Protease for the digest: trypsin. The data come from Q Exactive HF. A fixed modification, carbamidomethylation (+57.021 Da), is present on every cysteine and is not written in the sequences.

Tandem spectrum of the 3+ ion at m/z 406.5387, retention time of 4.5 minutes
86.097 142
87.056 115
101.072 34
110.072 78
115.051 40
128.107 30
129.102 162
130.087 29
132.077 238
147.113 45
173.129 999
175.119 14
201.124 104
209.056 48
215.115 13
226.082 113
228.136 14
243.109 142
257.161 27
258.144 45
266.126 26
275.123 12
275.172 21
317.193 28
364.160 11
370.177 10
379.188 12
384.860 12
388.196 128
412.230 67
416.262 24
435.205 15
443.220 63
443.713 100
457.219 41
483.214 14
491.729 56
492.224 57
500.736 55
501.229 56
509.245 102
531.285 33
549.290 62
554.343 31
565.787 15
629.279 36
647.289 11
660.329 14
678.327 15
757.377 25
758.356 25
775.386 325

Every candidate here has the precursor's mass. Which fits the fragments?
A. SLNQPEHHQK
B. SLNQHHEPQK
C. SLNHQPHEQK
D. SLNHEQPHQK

Answer: A (SLNQPEHHQK).

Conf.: high, 99%
Annotation: 86.097 (Imm-L/I); 87.056 (Imm-N); 101.072 (Imm-Q); 110.072 (Imm-H); 129.102 (y1-H2O); 130.087 (y1-NH3); 147.113 (y1); 173.129 (a2); 201.124 (b2); 215.115 (int NQ-CO); 228.136 (int LN); 243.109 (int NQ); 257.161 (y2-H2O); 258.144 (y2-NH3); 266.126 (int HQ); 275.123 (int HH); 275.172 (y2); 364.160 (int PEH); 379.188 (y6-H2O++); 388.196 (y6++); 412.230 (y3); 443.220 (b4); 443.713 (y7-NH3++); 500.736 (y8-NH3++); 509.245 (y8++); 549.290 (y4); 565.787 (y9++); 629.279 (int PEHHQ); 660.329 (y5-H2O); 678.327 (y5); 757.377 (y6-H2O); 758.356 (y6-NH3); 775.386 (y6)